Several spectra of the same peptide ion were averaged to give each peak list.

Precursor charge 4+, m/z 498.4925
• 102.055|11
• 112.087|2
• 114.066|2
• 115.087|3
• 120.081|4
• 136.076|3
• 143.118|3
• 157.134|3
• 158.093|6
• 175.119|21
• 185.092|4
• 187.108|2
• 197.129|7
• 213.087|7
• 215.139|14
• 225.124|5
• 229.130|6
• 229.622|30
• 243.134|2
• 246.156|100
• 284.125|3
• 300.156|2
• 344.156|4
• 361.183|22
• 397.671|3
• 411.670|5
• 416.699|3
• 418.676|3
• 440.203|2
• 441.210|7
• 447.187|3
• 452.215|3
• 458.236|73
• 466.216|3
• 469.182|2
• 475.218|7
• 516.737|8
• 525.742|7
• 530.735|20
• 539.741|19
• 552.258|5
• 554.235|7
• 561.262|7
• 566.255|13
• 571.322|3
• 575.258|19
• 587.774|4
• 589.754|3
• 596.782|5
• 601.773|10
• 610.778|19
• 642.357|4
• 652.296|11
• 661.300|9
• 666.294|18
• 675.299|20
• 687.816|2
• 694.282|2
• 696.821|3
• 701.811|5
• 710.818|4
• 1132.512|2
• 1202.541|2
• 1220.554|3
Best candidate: ELGLDQAIAEAAEAIPDAR plus a potassium ion in place of a proton (+37.956 Da), site not determined
Assignment confidence: very strong
Species: Escherichia coli
Marked peaks:
102.055 → a1
112.087 → immonium R-NH3
158.093 → y1-NH3
175.119 → y1
185.092 → int PD-CO
213.087 → int PD
215.139 → a2
225.124 → b2-H2O
229.130 → y2-NH3
229.622 → y4^2+
243.134 → b2
246.156 → y2
284.125 → int PDA
300.156 → b3
344.156 → y3-NH3
361.183 → y3
441.210 → y4-NH3
458.236 → y4
571.322 → y5
642.357 → y6
666.294 → a6
694.282 → b6
1202.541 → b12-H2O
1220.554 → b12

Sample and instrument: Sample organism: Escherichia coli. Fragmentation: HCD.